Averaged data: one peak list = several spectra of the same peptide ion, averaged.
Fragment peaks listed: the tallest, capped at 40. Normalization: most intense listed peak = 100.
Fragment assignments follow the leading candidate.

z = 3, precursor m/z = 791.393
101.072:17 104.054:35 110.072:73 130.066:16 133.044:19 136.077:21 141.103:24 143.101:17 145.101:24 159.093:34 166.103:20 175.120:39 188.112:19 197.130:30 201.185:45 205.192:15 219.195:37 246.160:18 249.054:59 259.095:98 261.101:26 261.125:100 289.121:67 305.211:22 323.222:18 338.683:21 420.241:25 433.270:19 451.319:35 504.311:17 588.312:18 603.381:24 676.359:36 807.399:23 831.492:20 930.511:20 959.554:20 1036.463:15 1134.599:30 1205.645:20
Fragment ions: 175.120 [y1] | 246.160 [y2] | 588.312 [y5] | 930.511 [y8] | 1134.599 [y10] | 1205.645 [y11] | 420.241 [b1] | 676.359 [b4] | 807.399 [b5] | 1036.463 [b7-H2O] | 101.072 [imm Q] | 104.054 [imm M] | 133.044 [imm C(cam)] | 305.211 [whole tag]
First choice: [+304.2054]-N[+0.9840]AQGMC[+57.0215]SLAGFTQIVNEAR
Match probability: 99%
Molecular formula: C92[13C]7H162N29[15N]O33S2
Calculated mass: 2371.1567 Da
Protein's organism: Escherichia coli
Order not shown by the fragments: A2-G4, C6-L8, G10-F11, T12-I14, V15-E17

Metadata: Origin (species): Escherichia coli. Acquired with HCD fragmentation.